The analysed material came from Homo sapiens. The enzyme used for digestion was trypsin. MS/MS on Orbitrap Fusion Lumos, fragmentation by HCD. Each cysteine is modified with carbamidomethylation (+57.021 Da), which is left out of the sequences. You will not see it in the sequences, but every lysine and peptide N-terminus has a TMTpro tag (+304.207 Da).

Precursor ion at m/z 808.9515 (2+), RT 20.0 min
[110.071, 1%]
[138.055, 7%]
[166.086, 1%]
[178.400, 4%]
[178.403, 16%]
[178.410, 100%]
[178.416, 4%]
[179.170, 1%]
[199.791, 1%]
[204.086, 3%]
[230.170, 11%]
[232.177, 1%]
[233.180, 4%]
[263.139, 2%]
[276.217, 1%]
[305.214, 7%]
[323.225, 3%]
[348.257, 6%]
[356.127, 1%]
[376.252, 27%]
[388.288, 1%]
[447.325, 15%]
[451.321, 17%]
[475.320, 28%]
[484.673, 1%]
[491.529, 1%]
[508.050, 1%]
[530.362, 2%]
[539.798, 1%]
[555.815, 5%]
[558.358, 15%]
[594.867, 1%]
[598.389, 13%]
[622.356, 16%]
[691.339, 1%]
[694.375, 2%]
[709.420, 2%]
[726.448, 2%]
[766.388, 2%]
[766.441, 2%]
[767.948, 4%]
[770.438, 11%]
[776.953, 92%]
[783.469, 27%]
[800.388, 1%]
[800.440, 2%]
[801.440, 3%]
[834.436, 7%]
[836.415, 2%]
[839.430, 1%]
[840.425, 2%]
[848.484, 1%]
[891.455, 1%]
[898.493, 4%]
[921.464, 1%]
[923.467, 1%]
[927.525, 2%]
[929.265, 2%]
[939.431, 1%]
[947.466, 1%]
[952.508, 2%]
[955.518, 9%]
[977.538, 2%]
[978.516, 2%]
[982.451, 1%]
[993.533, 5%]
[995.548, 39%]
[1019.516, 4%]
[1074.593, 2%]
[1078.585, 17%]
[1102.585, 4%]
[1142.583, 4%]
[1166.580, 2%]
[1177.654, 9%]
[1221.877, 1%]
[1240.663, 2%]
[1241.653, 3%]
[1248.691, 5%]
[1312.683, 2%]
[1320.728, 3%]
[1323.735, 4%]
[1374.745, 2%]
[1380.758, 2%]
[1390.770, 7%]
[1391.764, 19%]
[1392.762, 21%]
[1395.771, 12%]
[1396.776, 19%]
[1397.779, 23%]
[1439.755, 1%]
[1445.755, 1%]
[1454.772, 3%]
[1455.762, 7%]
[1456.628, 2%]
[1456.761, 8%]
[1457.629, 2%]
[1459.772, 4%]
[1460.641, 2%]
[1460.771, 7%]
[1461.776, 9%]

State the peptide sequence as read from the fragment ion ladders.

Neutral precursor mass: 1615.888 Da, from m/z 808.9515 at charge 2+.

y ladder, read from the C-terminal end, beginning with water plus a proton (19.018):
y1 451.321: +432.303 = K(+304.21)
y2 598.389: +147.068 = F
y3 726.448: +128.059 = Q
y4 783.469: +57.021 = G
y5 898.493: +115.024 = D
y6 995.548: +97.055 = P
y7 1142.583: +147.035 = M(+15.99)
y8 1241.653: +99.070 = V
Gap from the last y ion to MH+: 375.24 = A with the terminal +304.21

b series read N-terminus first; origin at a proton (1.007):
b1 376.252: +375.245 = A with the terminal +304.21
b2 475.320: +99.068 = V
b3 622.356: +147.036 = M(+15.99)
b5 834.436: +212.080 = tentatively D + P, order unknown
b6 891.455: +57.019 = G
b7 1019.516: +128.061 = Q
b8 1166.580: +147.064 = F
Mass difference, last b ion to MH+ minus H2O: 432.31 = K(+304.21)

Match = AVM[Oxidation]PDGQFK, mass (calc.) = 1615.889 Da.

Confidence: 99%
Assigned peaks:
  305.21 whole tag
  348.26 a1
  376.25 b1
  447.33 a2
  451.32 y1
  475.32 b2
  558.36 b3-CH4SO
  598.39 y2
  622.36 b3
  709.42 y3-NH3
  726.45 y3
  766.44 y4-NH3
  770.44 b5-CH4SO
  776.95 precursor-CH4SO++
  783.47 y4
  800.44 precursor-NH3++
  834.44 b5
  891.46 b6
  898.49 y5
  955.52 b7-CH4SO
  977.54 y6-H2O
  978.52 y6-NH3
  995.55 y6
  1019.52 b7
  1078.59 y7-CH4SO
  1102.59 b8-CH4SO
  1142.58 y7
  1166.58 b8
  1177.65 y8-CH4SO
  1241.65 y8